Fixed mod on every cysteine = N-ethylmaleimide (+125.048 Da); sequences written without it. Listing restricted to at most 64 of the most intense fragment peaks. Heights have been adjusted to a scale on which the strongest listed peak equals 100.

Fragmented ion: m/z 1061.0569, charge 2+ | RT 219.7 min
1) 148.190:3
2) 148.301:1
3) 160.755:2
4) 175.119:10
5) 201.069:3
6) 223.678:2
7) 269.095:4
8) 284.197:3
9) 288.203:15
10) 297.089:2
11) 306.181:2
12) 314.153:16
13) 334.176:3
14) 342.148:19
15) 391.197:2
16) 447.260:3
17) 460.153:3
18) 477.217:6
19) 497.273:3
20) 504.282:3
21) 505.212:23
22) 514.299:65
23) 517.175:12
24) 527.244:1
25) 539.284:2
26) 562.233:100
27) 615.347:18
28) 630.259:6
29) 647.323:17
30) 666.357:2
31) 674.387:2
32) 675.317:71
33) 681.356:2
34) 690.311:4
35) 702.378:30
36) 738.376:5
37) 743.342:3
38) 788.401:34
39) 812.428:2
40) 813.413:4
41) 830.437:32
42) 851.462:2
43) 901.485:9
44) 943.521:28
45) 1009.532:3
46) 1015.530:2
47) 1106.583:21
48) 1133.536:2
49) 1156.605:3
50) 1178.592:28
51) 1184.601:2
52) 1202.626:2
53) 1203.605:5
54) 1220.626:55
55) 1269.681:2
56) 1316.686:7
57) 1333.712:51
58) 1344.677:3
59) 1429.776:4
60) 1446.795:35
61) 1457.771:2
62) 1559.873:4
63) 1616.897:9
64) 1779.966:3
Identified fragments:
y(1)+ +R	175.119
y(2)+ +L	288.203
y(4)+ +PE	514.299
y(5)+ +T	615.347
y(6)+ +S	702.378
y(7)+ +Q	830.437
y(8)+ +I	943.521
y(9)+ +Y	1106.583
y(10)+ +N	1220.626
y(11)+ +L	1333.712
y(12)+ +L	1446.795
y(13)+ +L	1559.873
y(14)+ +G	1616.897
y(15)+ +Y	1779.966
b(2)+ +CI	342.148
b(3)+ +Y	505.212
b(4)+ +G	562.233
b(5)+ +L	675.317
b(6)+ +L	788.401
b(7)+ +L	901.485
b(8)+ +N	1015.530
b(9)+ +Y	1178.592
y(4)-NH3+	497.273
y(7)-H2O+	812.428
y(7)-NH3+	813.413
y(10)-H2O+	1202.626
y(10)-NH3+	1203.605
y(11)-NH3+	1316.686
y(12)-NH3+	1429.776
a(1)+	201.069
a(2)+	314.153
a(3)+	477.217
a(5)+	647.323
GLL internal	284.197
IYG internal	334.176
LNY internal	391.197
IYGL internal	447.260
LLNY internal	504.282
Putative IDs:
  CIYGLLLNYIQSTPELR	high, 99%
Modifications: only the fixed ones; Elemental formula: C97H153N23O28S; Matched intensity: 91%; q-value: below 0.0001; Neutral mass: 2120.099 Da; Stretches of unproven order: C1-I2, P14-E15

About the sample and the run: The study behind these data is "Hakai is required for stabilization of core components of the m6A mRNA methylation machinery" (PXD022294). The origin of the sample is Drosophila melanogaster. Sample conditions: strain: S2R+; material: cells; genotype: control knockdown (lacZ dsRNA). Enzyme used for proteolysis: trypsin. Data were collected with HCD fragmentation on Q Exactive Plus.